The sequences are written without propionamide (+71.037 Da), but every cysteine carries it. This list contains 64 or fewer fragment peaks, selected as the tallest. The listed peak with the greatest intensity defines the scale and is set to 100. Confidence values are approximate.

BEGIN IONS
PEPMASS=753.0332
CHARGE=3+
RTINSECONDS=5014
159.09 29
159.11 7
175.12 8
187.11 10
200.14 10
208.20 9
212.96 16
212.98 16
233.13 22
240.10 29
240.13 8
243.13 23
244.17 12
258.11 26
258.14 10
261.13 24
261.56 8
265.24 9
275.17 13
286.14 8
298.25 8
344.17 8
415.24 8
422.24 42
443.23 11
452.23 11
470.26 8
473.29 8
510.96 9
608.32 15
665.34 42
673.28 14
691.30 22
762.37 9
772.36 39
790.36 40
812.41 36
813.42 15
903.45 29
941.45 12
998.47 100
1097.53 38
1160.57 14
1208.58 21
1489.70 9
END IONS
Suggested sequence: M(ox)LTVDDVLEQVGEFGWFQK
Certainty: 0.99
Competing matches: none
PTMs: oxidation on M1; Formula: C103H153N23O32S; Precursor mass error: +0.2 ppm; Explained intensity: 79%; Cleavages seen: 12 of 18; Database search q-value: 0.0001; Taxon: Bos taurus; Observed mass: 2256.078 Da; Residues whose order the peaks leave open: M1-L2, T3-D6, E9-Q10, Q18-K19
Fragment annotation: imm(W) = 159.09, a(2) = 233.13, EQ-H2O internal = 240.10, LE internal = 243.13, EQ internal = 258.11, y(2)-NH3 = 258.14, b(2) = 261.13, y(2) = 275.17, VGE internal = 286.14, b(3)-H2O = 344.17, y(3) = 422.24, b(4)-H2O = 443.23, VLEQ internal = 470.26, y(4) = 608.32, y(5) = 665.34, b(6)-H2O = 673.28, b(6) = 691.30, a(7) = 762.37, b(7)-H2O = 772.36, b(7) = 790.36, y(6) = 812.41, b(8) = 903.45, y(7) = 941.45, y(8) = 998.47, y(9) = 1097.53, b(10) = 1160.57, y(10)-NH3 = 1208.58

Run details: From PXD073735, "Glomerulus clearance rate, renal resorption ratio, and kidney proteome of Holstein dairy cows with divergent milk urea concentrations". organism=Bos taurus. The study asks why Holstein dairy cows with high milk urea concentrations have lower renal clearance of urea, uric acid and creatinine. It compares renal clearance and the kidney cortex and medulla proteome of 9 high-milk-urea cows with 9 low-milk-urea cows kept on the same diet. The sample: strain: German Holstein; material: kidney cortex and medulla; medium: total mixed ration, 15% crude protein. The protein sample was treated with trypsin for digestion. Mass spectrometer: Q Exactive HF.